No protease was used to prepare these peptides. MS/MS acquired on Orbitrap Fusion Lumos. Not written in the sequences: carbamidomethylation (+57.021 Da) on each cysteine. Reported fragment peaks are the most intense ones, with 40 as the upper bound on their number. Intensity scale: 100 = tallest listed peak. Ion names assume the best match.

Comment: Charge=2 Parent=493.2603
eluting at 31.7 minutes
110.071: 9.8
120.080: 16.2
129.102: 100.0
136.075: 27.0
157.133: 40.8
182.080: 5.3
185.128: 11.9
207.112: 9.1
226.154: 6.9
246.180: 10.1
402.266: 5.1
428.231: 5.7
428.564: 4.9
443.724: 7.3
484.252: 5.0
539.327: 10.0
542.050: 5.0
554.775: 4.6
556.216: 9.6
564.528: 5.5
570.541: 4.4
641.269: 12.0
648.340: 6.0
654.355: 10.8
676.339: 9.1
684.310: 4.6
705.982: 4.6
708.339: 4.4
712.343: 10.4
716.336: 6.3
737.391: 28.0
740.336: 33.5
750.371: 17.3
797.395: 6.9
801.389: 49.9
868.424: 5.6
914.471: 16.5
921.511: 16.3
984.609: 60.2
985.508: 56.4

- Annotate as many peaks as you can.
  985.508 prec, 801.389 y7, 157.133 a2, 740.336 b7, 737.391 y7-64, 914.471 y8, 641.269 b6, 185.128 b2, 654.355 y6, 712.343 a7, 246.180 y2, 539.327 y5, 110.071 imm H, 676.339 b7-64, 868.424 b8, 402.266 y4, 484.252 prec-18^2

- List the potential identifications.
  ALM(ox)DHGVKV
Match confidence: 99%
Could also be: none found

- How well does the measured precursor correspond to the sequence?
  Theoretical m/z 493.2604; mass error -0.2 ppm.